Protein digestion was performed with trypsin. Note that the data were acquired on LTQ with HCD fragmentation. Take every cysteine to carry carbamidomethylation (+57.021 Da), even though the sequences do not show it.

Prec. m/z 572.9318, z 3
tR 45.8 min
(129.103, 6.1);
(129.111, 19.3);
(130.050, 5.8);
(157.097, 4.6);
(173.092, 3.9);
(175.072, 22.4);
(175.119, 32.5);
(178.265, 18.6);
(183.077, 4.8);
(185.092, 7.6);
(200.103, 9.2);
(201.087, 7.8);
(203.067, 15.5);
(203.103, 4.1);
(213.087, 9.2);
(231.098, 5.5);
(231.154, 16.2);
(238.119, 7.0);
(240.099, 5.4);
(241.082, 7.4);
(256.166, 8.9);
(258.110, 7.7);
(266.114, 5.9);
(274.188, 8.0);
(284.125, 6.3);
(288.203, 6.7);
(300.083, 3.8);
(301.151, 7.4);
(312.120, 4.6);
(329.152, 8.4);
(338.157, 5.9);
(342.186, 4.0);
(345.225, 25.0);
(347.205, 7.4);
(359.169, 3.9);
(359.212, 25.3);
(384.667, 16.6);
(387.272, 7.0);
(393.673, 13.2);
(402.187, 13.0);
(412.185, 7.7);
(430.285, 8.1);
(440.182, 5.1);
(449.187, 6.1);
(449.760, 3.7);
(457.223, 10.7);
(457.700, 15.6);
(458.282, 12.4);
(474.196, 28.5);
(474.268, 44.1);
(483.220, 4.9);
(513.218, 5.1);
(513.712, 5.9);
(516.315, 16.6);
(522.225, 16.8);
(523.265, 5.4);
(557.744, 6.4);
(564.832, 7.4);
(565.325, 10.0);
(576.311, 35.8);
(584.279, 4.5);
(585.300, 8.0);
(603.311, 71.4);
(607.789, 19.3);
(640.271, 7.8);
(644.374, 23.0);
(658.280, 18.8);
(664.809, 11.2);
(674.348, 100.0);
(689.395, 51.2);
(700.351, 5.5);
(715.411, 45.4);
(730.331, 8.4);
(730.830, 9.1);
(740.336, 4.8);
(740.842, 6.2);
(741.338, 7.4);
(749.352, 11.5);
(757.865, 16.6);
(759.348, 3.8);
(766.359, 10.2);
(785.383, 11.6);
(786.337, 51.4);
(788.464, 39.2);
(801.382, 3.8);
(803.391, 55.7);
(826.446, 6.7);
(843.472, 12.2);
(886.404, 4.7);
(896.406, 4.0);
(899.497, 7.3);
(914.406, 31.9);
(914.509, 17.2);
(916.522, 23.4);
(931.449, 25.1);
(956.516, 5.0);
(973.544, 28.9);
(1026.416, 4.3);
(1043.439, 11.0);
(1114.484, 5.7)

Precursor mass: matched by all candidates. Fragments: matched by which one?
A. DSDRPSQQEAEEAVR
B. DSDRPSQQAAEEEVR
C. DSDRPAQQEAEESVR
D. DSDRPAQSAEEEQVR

A fits best. The b and y ion matches total 22 for A, 14 for B, 7 for C and 8 for D.

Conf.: 0.99
What each peak is: internal PS-CO 157.097; internal EA-CO 173.092; a2 175.072; y1 175.119; internal EA-H2O 183.077; internal PS 185.092; internal EA 201.087; b2 203.067; internal QE-H2O 240.099; internal QE 258.110; y2 274.188; b3-H2O 300.083; y3 345.225; internal SDR 359.169; b7-H2O++ 384.667; b7++ 393.673; b8-NH3++ 449.187; y8-H2O++ 457.223; b8++ 457.700; b4 474.196; y4 474.268; b9-H2O++ 513.218; b9-NH3++ 513.712; b9++ 522.225; b10++ 557.744; y5-H2O 585.300; y5 603.311; b6-H2O 640.271; b6 658.280; y6 674.348; y12++ 700.351; y13-NH3++ 749.352; y13++ 757.865; y7-H2O 785.383; b7 786.337; y14++ 801.382; y7 803.391; a8 886.404; b8 914.406; y8 931.449; b9-NH3 1026.416; b9 1043.439; b10 1114.484
Another precursor seems to contribute: ETAQAQEVIR (2+), giving b2 231.098; y2 288.203; y3 387.272; y4 516.315; y5 644.374; y6 715.411; y7 843.472; y8 914.509